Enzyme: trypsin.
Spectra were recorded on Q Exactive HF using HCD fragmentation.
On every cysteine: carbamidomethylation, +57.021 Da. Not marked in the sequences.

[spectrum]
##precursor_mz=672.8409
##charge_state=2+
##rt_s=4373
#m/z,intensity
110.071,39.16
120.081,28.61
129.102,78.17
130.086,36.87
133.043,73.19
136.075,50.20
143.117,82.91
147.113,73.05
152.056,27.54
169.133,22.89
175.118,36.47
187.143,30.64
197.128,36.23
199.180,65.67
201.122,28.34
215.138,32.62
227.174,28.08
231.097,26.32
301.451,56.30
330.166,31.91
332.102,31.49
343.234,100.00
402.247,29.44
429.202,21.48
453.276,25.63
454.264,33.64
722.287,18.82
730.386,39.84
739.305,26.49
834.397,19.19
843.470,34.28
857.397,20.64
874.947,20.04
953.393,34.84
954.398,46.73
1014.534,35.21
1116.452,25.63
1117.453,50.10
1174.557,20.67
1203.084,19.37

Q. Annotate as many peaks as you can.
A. 147.113 [y1] | 343.234 [y3] | 730.386 [y6] | 843.470 [y7] | 1014.534 [y9] | 1174.557 [y10] | 129.102 [y1-H2O] | 130.086 [y1-NH3] | 453.276 [y4-H2O] | 454.264 [y4-NH3] | 143.117 [a2] | 332.102 [internal CGN] | 133.043 [imm C(cam)]

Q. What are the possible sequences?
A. {"GICGNICVQPVK": "99%"}

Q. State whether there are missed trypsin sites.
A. The peptide contains none.

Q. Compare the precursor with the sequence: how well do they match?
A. The calculated m/z comes out at 672.8418, for an error of -1.3 ppm.